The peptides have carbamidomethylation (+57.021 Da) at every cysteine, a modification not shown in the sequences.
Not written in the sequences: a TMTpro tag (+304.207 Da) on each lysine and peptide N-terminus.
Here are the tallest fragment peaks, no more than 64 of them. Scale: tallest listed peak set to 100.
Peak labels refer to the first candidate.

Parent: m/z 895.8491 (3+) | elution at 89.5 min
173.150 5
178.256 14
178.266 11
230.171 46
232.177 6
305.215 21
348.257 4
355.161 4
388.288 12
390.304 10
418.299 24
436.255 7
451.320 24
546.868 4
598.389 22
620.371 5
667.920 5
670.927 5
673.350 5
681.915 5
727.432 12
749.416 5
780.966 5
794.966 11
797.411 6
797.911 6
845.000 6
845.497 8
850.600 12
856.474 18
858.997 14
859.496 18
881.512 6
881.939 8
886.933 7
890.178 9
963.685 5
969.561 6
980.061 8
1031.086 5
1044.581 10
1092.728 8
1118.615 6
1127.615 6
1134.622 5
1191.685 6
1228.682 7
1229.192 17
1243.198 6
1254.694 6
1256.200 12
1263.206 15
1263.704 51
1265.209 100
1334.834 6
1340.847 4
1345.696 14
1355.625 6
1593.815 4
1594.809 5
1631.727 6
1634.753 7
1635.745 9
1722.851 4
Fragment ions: 305.215 [whole tag], 390.304 [a1], 418.299 [b1], 451.320 [y1], 546.868 [b4(2+)], 598.389 [y2], 670.927 [b6(2+)], 673.350 [y8(2+)], 727.432 [y3], 794.966 [b8(2+)], 797.411 [y10(2+)], 797.911 [y10(2+) 13C], 850.600 [b2], 856.474 [y4], 858.997 [b9(2+)], 859.496 [b9(2+) 13C], 890.178 [parent-NH3(3+)], 963.685 [b3], 969.561 [y5], 980.061 [b11(2+)], 1044.581 [b12(2+)], 1092.728 [b4], 1134.622 [y13(2+)], 1340.847 [b6], 1345.696 [y8], 1593.815 [y10], 1594.809 [y10 13C], 1722.851 [y11]
Best match: IKIEFTPEQIEEFK + a sodium ion in place of a proton (+21.982 Da) (site open) [0.90]
Protein match: Myosin light chain 3 (Myl3, P09542); Position in protein: 51-64; Species: Mus musculus; Neutral mass: 2684.525 Da

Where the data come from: Material from Mus musculus was analysed. The sample was digested using trypsin. MS instrument: Orbitrap Fusion Lumos | fragmentation: HCD.